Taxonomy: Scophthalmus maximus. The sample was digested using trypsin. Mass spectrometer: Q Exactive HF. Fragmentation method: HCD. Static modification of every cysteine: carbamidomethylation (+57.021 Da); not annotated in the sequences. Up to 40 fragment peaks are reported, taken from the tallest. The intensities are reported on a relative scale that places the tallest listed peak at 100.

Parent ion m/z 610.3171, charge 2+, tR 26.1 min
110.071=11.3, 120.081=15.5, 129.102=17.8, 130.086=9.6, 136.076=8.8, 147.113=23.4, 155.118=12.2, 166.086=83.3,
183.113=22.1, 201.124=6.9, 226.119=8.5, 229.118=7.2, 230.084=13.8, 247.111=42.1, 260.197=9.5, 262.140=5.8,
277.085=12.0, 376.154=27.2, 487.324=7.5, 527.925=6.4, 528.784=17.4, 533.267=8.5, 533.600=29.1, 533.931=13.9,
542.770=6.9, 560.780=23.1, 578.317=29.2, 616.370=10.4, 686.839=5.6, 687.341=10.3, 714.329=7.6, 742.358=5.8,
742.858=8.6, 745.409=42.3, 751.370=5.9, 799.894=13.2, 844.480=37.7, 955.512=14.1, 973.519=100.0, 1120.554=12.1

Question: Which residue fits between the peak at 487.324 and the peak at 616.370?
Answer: That is a gap of 129.046, so it matches glutamate (E) (residue mass 129.043).

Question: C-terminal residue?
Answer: K = lysine.

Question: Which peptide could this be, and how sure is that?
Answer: VM(ox)EVEENLLK (very strong)

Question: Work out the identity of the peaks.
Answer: [(129.102, "y1-H2O+"), (130.086, "y1-NH3+"), (147.113, "y1+"), (183.113, "b2-CH4SO+"), (201.124, "int. EV-CO"), (229.118, "int. EV"), (247.111, "b2+"), (260.197, "y2+"), (277.085, "int. M(ox)E"), (376.154, "b3+"), (487.324, "y4+"), (528.784, "y9-CH4SO++"), (560.780, "y9++"), (578.317, "prec-CH4SO++"), (616.370, "y5+"), (745.409, "y6+"), (844.480, "y7+"), (955.512, "y8-H2O+"), (973.519, "y8+"), (1120.554, "y9+")]

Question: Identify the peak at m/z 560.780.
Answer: Identity of m/z 560.780: y9++ - the last 9 residues (MEVEENLLK), charge 2+.

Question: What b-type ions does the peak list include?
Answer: b2 and b3.